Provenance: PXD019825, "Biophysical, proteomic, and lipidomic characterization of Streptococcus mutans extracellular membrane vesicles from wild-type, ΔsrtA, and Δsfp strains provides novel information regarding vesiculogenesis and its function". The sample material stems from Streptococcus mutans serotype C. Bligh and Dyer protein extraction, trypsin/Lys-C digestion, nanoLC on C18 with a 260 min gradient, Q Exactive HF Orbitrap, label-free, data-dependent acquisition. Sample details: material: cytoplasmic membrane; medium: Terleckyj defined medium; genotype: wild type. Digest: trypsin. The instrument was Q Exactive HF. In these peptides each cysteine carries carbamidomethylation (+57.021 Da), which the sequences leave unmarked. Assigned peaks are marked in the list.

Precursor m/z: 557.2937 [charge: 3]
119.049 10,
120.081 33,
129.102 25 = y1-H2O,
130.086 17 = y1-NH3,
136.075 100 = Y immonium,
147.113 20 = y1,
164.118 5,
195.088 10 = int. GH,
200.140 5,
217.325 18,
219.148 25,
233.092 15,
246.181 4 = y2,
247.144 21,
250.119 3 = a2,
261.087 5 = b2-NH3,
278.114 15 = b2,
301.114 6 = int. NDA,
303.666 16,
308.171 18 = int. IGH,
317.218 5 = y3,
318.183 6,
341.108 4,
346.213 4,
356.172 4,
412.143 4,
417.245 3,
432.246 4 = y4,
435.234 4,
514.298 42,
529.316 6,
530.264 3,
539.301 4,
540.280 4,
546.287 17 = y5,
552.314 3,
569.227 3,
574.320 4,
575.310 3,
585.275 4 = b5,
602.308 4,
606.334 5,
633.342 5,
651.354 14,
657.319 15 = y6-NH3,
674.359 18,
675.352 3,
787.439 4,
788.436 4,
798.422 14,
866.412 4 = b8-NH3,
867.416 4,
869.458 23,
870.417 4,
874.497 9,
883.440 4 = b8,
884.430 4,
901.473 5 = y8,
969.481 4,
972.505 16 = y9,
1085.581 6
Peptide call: YNIGHLANIQNDAVK
Estimated confidence: 99%
Precursor mass error: +0.5 ppm
From protein: Histidine kinase of the competence regulon, ComD (comD, Q8DS94)
Observed mass: 1668.859 Da
Order not shown by the fragments: Y1-N2, I3-H5, I9-Q10